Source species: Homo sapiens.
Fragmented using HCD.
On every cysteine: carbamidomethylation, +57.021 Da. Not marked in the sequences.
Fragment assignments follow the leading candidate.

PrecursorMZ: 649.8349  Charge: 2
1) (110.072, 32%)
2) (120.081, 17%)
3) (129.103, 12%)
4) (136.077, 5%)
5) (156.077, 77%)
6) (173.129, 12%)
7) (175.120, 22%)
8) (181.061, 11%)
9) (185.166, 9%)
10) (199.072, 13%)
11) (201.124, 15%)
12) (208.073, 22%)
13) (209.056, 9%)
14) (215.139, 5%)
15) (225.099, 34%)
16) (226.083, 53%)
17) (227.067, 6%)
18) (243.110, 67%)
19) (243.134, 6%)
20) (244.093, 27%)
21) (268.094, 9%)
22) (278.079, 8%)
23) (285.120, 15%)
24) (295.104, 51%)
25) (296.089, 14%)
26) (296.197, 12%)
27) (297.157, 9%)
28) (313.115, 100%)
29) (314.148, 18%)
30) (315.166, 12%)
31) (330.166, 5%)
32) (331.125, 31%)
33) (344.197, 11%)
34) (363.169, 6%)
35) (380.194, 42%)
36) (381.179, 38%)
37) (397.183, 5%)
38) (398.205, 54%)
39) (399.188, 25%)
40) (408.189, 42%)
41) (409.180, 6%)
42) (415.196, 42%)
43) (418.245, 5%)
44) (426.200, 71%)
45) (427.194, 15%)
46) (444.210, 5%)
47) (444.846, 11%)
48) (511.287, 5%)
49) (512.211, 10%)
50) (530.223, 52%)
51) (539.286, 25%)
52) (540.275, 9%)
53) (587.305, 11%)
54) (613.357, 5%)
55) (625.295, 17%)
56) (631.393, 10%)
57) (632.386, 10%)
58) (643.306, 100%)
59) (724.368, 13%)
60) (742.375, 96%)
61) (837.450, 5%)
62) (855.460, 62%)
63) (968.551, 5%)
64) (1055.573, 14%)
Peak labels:
156.077	y1
243.110	y2
314.148	y3
415.196	y4
530.223	y5
643.306	y6
742.375	y7
855.460	y8
968.551	y9
1055.573	y10
244.093	b2
331.125	b3
444.210	b4
225.099	y2-H2O
397.183	y4-H2O
512.211	y5-H2O
625.295	y6-H2O
724.368	y7-H2O
837.450	y8-H2O
226.083	b2-H2O
227.067	b2-NH3
313.115	b3-H2O
426.200	b4-H2O
539.286	b5-H2O
173.129	int SL-CO
201.124	int SL
297.157	int NSL-H2O
315.166	int NSL
330.166	int LDT
110.072	immonium H
Proposed sequence: ENSLLVLDTASH
Confidence: confident
Chemical formula: C55H91N15O21 | Monoisotopic mass: 1297.6514 Da | Backbone bonds with an ion: 10 of 11 | Protein match: E3 ubiquitin-protein ligase NHLRC1 (NHLRC1, Q6VVB1) | Residues: 374-385 | Organism: Homo sapiens | Residues the ladder does not order: E1-N2